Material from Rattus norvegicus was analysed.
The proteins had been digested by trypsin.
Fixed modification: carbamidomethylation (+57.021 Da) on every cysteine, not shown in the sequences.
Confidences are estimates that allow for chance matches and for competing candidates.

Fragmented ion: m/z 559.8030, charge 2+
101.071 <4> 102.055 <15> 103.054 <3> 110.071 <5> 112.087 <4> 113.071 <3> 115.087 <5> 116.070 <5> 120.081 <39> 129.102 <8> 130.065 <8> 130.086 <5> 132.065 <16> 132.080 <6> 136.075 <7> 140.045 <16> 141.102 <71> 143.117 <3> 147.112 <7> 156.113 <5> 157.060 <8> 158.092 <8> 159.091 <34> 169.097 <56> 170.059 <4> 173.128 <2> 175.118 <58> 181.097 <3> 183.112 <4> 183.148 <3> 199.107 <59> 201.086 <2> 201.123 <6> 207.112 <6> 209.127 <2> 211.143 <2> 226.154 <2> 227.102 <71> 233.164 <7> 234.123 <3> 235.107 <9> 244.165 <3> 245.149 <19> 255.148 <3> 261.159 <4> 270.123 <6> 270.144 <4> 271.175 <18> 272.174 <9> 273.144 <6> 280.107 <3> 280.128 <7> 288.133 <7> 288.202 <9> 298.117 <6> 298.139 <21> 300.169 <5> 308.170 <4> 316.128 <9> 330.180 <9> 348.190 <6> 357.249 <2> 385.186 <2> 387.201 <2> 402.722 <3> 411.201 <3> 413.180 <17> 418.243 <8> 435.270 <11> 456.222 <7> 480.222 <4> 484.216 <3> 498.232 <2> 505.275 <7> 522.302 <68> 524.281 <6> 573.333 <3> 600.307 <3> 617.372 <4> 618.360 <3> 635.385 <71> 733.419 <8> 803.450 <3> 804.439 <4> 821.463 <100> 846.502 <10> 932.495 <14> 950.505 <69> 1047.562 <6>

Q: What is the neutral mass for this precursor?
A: 1117.591 Da, where the mass equals 2 times (m/z − 1.00728).

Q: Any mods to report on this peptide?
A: No modification to report.

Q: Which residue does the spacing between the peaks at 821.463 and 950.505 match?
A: Delta = 129.042; match: glutamate (E) (residue mass 129.043).

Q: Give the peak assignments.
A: 175.118 = y1 +R, 288.202 = y2 +I, 435.270 = y3 +F, 522.302 = y4 +S, 635.385 = y5 +L, 821.463 = y6 +W, 950.505 = y7 +E, 1047.562 = y8 +P, 524.281 = y8 2+, 169.097 = b2 +AP, 298.139 = b3 +E, 484.216 = b4 +W, 158.092 = y1-NH3, 271.175 = y2-NH3, 418.243 = y3-NH3, 505.275 = y4-NH3, 617.372 = y5-H2O, 618.360 = y5-NH3, 803.450 = y6-H2O, 804.439 = y6-NH3, 402.722 = y6-NH3 2+, 932.495 = y7-H2O, 280.128 = b3-H2O, 141.102 = a2, 270.144 = a3, 456.222 = a4, 173.128 = int. LS-CO, 183.112 = int. LS-H2O, 199.107 = int. PE-CO, 201.123 = int. LS, 207.112 = int. SF-CO, 227.102 = int. PE, 233.164 = int. FI-CO, 235.107 = int. SF, 261.159 = int. FI, 272.174 = int. WL-CO, 288.133 = int. EW-CO, 298.117 = int. EW-H2O, 300.169 = int. WL, 316.128 = int. EW, 330.180 = int. LSF-H2O, 348.190 = int. LSF, 387.201 = int. WLS, 413.180 = int. PEW, 102.055 = Imm-E, 112.087 = Imm-R-NH3, 120.081 = Imm-F, 159.091 = Imm-W

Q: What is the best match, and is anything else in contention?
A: APEWLSFIR
Chance of being right: 0.99
Next best: none